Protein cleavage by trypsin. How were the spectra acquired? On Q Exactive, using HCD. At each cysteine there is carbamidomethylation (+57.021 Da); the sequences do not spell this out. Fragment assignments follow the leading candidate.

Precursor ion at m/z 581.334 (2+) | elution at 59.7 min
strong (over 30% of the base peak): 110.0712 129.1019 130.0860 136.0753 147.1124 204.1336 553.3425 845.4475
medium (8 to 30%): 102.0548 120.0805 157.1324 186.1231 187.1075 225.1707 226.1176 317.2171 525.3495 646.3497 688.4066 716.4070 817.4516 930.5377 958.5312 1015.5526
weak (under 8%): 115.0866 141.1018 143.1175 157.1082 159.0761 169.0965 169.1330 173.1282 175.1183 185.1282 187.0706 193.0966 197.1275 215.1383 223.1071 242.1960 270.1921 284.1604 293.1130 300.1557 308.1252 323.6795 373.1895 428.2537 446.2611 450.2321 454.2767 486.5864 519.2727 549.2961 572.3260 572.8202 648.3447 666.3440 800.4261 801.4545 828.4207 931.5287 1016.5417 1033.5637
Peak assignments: 102.0548 is imm E | 129.1019 is y1-H2O | 130.0860 is y1-NH3 | 136.0753 is imm Y | 147.1124 is y1 | 186.1231 is y2-H2O | 187.1075 is y2-NH3 | 204.1336 is y2 | 242.1960 is a2 | 270.1921 is b2 | 284.1604 is internal PSV | 293.1130 is internal YE | 300.1557 is internal EIG | 317.2171 is y3 | 428.2537 is y4-H2O | 446.2611 is y4 | 454.2767 is b4 | 525.3495 is a5 | 553.3425 is b5 | 572.3260 is precursor-H2O^2+ | 572.8202 is precursor-NH3^2+ | 716.4070 is b6 | 817.4516 is a7 | 828.4207 is b7-NH3 | 845.4475 is b7 | 930.5377 is a8 | 958.5312 is b8 | 1015.5526 is b9
Possible identities:
1. RLPSVYEIGK: very strong
Formula: C53H88N14O15
Monoisotopic mass: 1160.6554 Da
Matched intensity: 71%
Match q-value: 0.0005